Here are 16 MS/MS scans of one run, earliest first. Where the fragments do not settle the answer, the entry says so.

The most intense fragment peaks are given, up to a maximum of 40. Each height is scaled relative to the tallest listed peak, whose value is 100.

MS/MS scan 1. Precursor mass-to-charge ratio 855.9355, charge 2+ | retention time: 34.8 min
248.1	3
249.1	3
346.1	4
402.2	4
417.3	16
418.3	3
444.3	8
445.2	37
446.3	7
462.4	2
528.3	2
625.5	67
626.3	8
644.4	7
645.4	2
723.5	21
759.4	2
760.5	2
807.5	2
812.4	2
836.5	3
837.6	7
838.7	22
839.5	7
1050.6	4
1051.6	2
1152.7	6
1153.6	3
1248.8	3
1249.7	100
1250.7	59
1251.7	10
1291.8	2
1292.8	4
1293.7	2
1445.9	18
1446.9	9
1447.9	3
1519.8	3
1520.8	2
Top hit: QHPVPPPAQN[Deamidated]QNQVR, probability 85% / QHPVPPPAQNQN[Deamidated]QVR, probability 10%
Backbone bonds with an ion: 6 of 14
Protein: Zyxin (ZYX, Q15942)
Explained peaks for the leading candidate: [(402.2, "y(3)"), (644.4, "y(5)"), (759.4, "y(6)"), (1152.7, "y(10)"), (1249.7, "y(11)"), (625.5, "y(11)^2"), (1445.9, "y(13)"), (723.5, "y(13)^2"), (462.4, "b(4)"), (248.1, "b(2)-18"), (249.1, "b(2)-17"), (346.1, "b(3)-17"), (445.2, "b(4)-17"), (807.5, "b(8)-17"), (1050.6, "b(10)-17"), (1291.8, "b(12)-18"), (1292.8, "b(12)-17"), (1519.8, "b(14)-17"), (446.3, "b(4)-17 iso1"), (645.4, "y(5) iso1"), (1051.6, "b(10)-17 iso1"), (1153.6, "y(10) iso1"), (1250.7, "y(11) iso1"), (1293.7, "b(12)-17 iso1"), (1446.9, "y(13) iso1"), (1520.8, "b(14)-17 iso1")]

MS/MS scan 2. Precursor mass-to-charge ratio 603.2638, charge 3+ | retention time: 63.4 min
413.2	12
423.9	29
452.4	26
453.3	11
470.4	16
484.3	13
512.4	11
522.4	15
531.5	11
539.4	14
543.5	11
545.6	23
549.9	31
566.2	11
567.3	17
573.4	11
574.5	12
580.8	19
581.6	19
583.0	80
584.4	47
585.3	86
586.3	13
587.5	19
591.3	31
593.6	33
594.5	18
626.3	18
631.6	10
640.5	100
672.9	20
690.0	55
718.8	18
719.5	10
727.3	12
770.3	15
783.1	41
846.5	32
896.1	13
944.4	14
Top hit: QDWVDSGC[Propionamide]PEESKEK, probability 40% / something else, probability 60%
Explained peaks: [(846.5, "y(7)"), (423.9, "y(7)^2"), (539.4, "y(9)^2"), (583.0, "y(10)^2"), (640.5, "y(11)^2"), (690.0, "y(12)^2"), (783.1, "y(13)^2"), (413.2, "b(3)-17"), (626.3, "b(5)-18"), (770.3, "b(7)-18"), (944.4, "b(8)-18")]

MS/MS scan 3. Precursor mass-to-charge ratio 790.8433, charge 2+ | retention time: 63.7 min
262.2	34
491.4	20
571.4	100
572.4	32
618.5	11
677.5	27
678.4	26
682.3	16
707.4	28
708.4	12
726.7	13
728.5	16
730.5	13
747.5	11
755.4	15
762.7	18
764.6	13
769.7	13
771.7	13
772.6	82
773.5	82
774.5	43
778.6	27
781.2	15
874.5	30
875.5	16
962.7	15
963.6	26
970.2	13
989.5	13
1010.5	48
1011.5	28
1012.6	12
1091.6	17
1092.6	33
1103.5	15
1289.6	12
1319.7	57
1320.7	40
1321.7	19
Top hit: unknown

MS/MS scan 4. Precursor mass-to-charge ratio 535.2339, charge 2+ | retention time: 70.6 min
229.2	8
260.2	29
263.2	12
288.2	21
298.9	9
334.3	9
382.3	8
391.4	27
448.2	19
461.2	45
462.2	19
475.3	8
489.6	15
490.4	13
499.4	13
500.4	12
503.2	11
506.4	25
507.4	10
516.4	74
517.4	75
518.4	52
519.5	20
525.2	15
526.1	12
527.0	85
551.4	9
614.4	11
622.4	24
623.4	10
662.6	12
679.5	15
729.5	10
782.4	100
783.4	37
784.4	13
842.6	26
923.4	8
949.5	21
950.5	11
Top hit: C[Propionamide]LC[Carbamidomethyl]AC[Carbamidomethyl]PFK, probability 75% / something else, probability 25%
Explained peaks: [(391.4, "y(3)"), (551.4, "y(4)"), (622.4, "y(5)"), (782.4, "y(6)"), (288.2, "b(2)"), (448.2, "b(3)"), (679.5, "b(5)"), (923.4, "b(7)"), (260.2, "a(2)"), (623.4, "y(5) iso1"), (783.4, "y(6) iso1")]

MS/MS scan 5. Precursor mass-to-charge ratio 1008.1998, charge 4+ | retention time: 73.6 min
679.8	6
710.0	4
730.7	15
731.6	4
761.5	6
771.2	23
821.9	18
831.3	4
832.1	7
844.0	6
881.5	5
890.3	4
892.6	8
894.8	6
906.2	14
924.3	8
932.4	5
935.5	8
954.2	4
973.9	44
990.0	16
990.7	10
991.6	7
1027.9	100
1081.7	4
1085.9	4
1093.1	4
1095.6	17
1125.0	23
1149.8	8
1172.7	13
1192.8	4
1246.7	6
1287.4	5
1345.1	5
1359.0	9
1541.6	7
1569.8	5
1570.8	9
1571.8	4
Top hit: SGNTASLTVSGLQAEDEADYYC[Carbamidomethyl]SSYEGSDNFVFGTGTK isolated at M+2, probability 30% / something else, probability 70%
Explained peaks: [(1172.7, "y(11)"), (679.8, "y(13)^2"), (761.5, "y(14)^2"), (831.3, "b(9)")]

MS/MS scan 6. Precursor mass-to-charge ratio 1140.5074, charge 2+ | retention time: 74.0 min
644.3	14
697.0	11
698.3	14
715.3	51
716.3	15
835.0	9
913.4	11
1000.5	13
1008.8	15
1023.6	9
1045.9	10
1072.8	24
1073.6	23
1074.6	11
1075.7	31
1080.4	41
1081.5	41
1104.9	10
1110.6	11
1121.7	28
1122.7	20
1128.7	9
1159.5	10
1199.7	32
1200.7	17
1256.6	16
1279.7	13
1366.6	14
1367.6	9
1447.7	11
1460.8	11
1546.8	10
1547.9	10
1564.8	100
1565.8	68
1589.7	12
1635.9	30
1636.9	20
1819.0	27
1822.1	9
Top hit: SLEQADAPTSQAGGM[Oxidation]ETQSQGAV isolated at M+1, probability 99%
Backbone bonds with an ion: 11 of 22
Protein: Syncoilin (SYNC, Q9H7C4)
Explained peaks: [(1023.6, "y(10)"), (1080.4, "y(11)"), (1279.7, "y(13)"), (1366.6, "y(14)"), (1564.8, "y(16)"), (1635.9, "y(17)"), (1822.1, "y(19)"), (644.3, "b(6)"), (715.3, "b(7)"), (913.4, "b(9)"), (1000.5, "b(10)"), (1128.7, "b(11)"), (1199.7, "b(12)"), (1256.6, "b(13)"), (1460.8, "b(15)"), (1589.7, "b(16)"), (1819.0, "b(18)"), (1546.8, "y(16)-18"), (698.3, "b(7)-17"), (1110.6, "b(11)-18"), (716.3, "b(7) iso1"), (1200.7, "b(12) iso1"), (1367.6, "y(14) iso1"), (1565.8, "y(16) iso1"), (1636.9, "y(17) iso1")]

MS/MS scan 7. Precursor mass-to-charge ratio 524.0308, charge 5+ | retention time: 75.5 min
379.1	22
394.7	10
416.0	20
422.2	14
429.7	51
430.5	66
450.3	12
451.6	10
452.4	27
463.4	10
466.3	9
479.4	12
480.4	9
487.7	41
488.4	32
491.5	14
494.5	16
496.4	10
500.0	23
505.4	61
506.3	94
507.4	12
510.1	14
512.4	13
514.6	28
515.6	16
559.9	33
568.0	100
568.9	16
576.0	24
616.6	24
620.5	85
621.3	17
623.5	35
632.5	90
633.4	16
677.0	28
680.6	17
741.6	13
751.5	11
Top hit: unassigned

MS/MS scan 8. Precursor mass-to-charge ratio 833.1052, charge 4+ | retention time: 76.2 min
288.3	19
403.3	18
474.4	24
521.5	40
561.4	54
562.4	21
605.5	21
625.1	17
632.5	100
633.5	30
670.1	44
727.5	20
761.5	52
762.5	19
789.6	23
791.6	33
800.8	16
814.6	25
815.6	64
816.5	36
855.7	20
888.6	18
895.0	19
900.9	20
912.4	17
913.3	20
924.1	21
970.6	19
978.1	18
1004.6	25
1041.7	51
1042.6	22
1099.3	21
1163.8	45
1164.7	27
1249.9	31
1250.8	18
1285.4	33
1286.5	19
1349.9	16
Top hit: TAM[Oxidation]STPHVAEPAEN[Deamidated]EQDEQDENGAEASADLR, probability 35% / TAM[Oxidation]STPHVAEPAENEQDEQDEN[Deamidated]GAEASADLR, probability 10% / something else, probability 55%
Explained peaks for the leading candidate: [(288.3, "y(2)"), (403.3, "y(3)"), (474.4, "y(4)"), (561.4, "y(5)"), (632.5, "y(6)"), (761.5, "y(7)"), (1004.6, "y(28)^3"), (912.4, "b(9)"), (521.5, "b(10)^2"), (670.1, "b(13)^2"), (727.5, "b(14)^2"), (791.6, "b(15)^2"), (913.3, "b(17)^2"), (978.1, "b(18)^2"), (1163.8, "b(21)^2"), (1249.9, "b(23)^2"), (1285.4, "b(24)^2"), (1349.9, "b(25)^2"), (814.6, "y(8)-18"), (605.5, "b(6) or b(12)^2"), (1041.7, "b(10) or b(19)^2"), (562.4, "y(5) iso1"), (633.5, "y(6) iso1"), (762.5, "y(7) iso1")]

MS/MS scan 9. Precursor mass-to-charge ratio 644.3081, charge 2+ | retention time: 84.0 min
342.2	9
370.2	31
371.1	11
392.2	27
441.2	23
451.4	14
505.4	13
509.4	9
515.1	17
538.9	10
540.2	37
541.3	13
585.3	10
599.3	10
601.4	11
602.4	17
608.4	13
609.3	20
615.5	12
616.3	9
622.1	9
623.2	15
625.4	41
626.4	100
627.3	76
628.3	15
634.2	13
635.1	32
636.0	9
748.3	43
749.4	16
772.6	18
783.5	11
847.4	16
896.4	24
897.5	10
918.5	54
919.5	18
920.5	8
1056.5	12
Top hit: [Formyl]-QNVAVNELC[Carbamidomethyl]GR, probability 90%
Backbone bonds with an ion: 8 of 10
Protein: Zyxin (ZYX, Q15942)
Explained peaks: [(392.2, "y(3)"), (505.4, "y(4)"), (634.2, "y(5)"), (748.3, "y(6)"), (847.4, "y(7)"), (918.5, "y(8)"), (509.4, "y(9)^2"), (370.2, "b(3)"), (441.2, "b(4)"), (540.2, "b(5)"), (783.5, "b(7)"), (896.4, "b(8)"), (1056.5, "b(9)"), (342.2, "a(3)"), (635.1, "precursor-18^2"), (541.3, "b(5) iso1"), (749.4, "y(6) iso1"), (897.5, "b(8) iso1"), (919.5, "y(8) iso1")]

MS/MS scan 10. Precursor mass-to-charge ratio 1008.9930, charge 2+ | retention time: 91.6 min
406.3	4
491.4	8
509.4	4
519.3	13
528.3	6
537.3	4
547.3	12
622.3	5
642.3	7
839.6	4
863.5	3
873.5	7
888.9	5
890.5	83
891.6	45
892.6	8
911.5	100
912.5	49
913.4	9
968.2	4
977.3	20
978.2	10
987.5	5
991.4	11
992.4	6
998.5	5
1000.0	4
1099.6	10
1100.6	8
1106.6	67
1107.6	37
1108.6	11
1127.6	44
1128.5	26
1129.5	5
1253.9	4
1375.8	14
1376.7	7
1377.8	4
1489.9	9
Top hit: [Formyl]-VNPFRPGDSEPPPAPGAQR, probability 35% / something else, probability 65%
Explained peaks: [(528.3, "y(5)"), (890.5, "y(9)"), (1106.6, "y(11)"), (1375.8, "y(14)"), (642.3, "b(5)"), (911.5, "b(8)"), (998.5, "b(9)"), (1127.6, "b(10)"), (1489.9, "b(14)"), (873.5, "y(9)-17"), (1099.6, "a(10)"), (1000.0, "precursor-18^2"), (891.6, "y(9) iso1"), (912.5, "b(8) iso1"), (1107.6, "y(11) iso1"), (1128.5, "b(10) iso1"), (1376.7, "y(14) iso1")]

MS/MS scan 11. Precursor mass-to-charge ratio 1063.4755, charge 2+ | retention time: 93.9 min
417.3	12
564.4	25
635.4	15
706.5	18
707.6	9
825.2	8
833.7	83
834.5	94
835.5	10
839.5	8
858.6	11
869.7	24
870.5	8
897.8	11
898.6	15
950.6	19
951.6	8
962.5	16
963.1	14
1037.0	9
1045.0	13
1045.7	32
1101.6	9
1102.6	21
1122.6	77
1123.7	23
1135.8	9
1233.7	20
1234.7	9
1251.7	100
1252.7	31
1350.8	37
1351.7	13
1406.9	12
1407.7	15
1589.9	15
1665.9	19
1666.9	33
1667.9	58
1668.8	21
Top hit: TTT[Formyl]TNTQVEGDDEAAFLER, probability 35% / [Formyl]-TTTTNTQVEGDDEAAFLER, probability 20% / TTTTNT[Formyl]QVEGDDEAAFLER, probability 10% / TTTT[Formyl]NTQVEGDDEAAFLER, probability 10% / something else, probability 25%
Explained peaks for the leading candidate: [(417.3, "y(3)"), (564.4, "y(4)"), (635.4, "y(5)"), (706.5, "y(6)"), (835.5, "y(7)"), (950.6, "y(8)"), (1122.6, "y(10)"), (1251.7, "y(11)"), (1350.8, "y(12)"), (962.5, "y(17)^2"), (1233.7, "y(11)-18"), (858.6, "b(8)-17"), (707.6, "y(6) iso1"), (951.6, "y(8) iso1"), (1123.7, "y(10) iso1"), (1234.7, "y(11)-18 iso1"), (1252.7, "y(11) iso1"), (1351.7, "y(12) iso1")]

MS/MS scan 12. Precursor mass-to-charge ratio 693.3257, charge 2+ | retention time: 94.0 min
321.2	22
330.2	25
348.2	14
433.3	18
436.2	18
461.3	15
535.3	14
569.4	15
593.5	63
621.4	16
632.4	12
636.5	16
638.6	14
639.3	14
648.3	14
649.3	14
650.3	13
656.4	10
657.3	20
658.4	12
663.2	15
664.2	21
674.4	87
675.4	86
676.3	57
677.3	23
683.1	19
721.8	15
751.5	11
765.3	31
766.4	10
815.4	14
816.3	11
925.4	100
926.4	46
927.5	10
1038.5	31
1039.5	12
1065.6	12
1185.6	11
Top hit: LSFIC[Carbamidomethyl]TEVDC[Propionamide]K, probability 75% / something else, probability 25%
Explained peaks: [(321.2, "y(2)"), (436.2, "y(3)"), (535.3, "y(4)"), (664.2, "y(5)"), (765.3, "y(6)"), (925.4, "y(7)"), (1038.5, "y(8)"), (1185.6, "y(9)"), (593.5, "y(9)^2"), (348.2, "b(3)"), (461.3, "b(4)"), (621.4, "b(5)"), (1065.6, "b(9)"), (330.2, "b(3)-18"), (433.3, "a(4)"), (766.4, "y(6) iso1"), (926.4, "y(7) iso1"), (1039.5, "y(8) iso1")]

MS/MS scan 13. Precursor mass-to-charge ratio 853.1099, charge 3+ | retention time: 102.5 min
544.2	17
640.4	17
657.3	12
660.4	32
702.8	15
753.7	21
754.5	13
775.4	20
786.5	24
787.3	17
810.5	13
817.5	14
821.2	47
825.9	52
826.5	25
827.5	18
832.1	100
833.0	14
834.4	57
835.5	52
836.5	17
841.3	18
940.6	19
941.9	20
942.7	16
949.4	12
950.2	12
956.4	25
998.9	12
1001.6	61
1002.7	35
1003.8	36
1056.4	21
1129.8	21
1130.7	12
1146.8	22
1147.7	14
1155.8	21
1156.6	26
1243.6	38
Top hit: EAVM[Oxidation]DINKPGPLFKPEN[Deamidated]GLLETK, probability 90%
Backbone bonds with an ion: 9 of 22
Protein: Vitamin K-dependent protein S (PROS1, P07225)
Explained peaks: [(660.4, "y(6)"), (775.4, "y(7)"), (1001.6, "y(9)"), (821.2, "y(15)^2"), (998.9, "y(18)^2"), (1056.4, "y(19)^2"), (753.7, "y(20)^3"), (810.5, "y(22)^3"), (949.4, "b(17)^2"), (1155.8, "b(21)^2"), (544.2, "b(5)-18"), (657.3, "b(6)-18"), (940.6, "b(17)-18^2"), (1146.8, "b(21)-18^2"), (1129.8, "y(10) or y(20)^2"), (1002.7, "y(9) iso1")]

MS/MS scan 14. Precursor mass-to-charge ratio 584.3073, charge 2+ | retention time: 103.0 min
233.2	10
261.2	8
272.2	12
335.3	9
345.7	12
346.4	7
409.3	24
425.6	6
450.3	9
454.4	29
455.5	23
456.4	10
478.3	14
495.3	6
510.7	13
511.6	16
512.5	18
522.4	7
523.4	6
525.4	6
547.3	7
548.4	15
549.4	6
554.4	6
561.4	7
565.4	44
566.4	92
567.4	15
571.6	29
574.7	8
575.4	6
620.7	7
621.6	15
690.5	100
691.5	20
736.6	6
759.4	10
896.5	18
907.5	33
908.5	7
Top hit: FLGC[Carbamidomethyl]PAIHPR, probability 99%
Backbone bonds with an ion: 6 of 9
Protein: N-acetylmuramoyl-L-alanine amidase (PGLYRP2, Q96PD5)
Explained peaks: [(272.2, "y(2)"), (409.3, "y(3)"), (522.4, "y(4)"), (690.5, "y(6)"), (345.7, "y(6)^2"), (907.5, "y(8)"), (454.4, "y(8)^2"), (510.7, "y(9)^2"), (261.2, "b(2)"), (478.3, "b(4)"), (759.4, "b(7)"), (896.5, "b(8)"), (233.2, "a(2)"), (450.3, "a(4)"), (547.3, "a(5)"), (691.5, "y(6) iso1"), (908.5, "y(8) iso1")]

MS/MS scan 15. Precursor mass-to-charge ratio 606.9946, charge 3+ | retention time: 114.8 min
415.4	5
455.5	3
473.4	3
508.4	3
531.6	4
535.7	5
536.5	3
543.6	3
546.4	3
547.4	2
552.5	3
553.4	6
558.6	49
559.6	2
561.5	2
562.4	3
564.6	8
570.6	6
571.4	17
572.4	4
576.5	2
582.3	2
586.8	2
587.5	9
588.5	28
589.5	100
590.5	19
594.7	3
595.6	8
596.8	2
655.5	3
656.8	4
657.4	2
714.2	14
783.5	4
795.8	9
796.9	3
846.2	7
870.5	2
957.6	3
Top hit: QIFVWKGKDANPQER isolated at M+3, probability 25% / something else, probability 75%
Explained peaks: [(714.2, "y(6)"), (957.6, "y(8)"), (587.5, "b(10)^2")]

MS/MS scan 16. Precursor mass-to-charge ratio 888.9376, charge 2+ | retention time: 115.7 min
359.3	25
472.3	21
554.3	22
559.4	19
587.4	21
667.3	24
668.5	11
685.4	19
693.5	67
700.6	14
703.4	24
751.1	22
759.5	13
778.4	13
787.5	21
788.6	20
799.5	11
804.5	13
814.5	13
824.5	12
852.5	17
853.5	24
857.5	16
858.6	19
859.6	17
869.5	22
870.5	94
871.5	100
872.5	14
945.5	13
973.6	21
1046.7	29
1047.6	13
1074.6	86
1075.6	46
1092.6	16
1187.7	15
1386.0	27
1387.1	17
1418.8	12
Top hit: EFDPTITDASLS[Formyl]LPSR, probability 80% / EFDPTITDAS[Formyl]LSLPSR, probability 10% / something else, probability 10%
Protein: Caldesmon (CALD1, Q05682)
Explained peaks for the leading candidate: [(359.3, "y(3)"), (472.3, "y(4)"), (587.4, "y(5)"), (700.6, "y(6)"), (787.5, "y(7)"), (858.6, "y(8)"), (973.6, "y(9)"), (1074.6, "y(10)"), (1187.7, "y(11)"), (693.5, "y(13)^2"), (751.1, "y(14)^2"), (824.5, "y(15)^2"), (703.4, "b(6)"), (804.5, "b(7)"), (1418.8, "b(13)"), (685.4, "b(6)-18"), (1075.6, "y(10) iso1")]

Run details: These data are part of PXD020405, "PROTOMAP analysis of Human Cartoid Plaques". Species: Homo sapiens. Experimental condition: material: carotid atherosclerotic plaque tissue; clinical group: carotid atherosclerosis; method: SDS-PAGE in-gel tryptic digest, label-free LC-MS/MS; fraction: gel band 7. The sample was digested using trypsin. Tandem mass spectra were obtained by CID. Expect fragment mass errors of up to 0.5 m/z.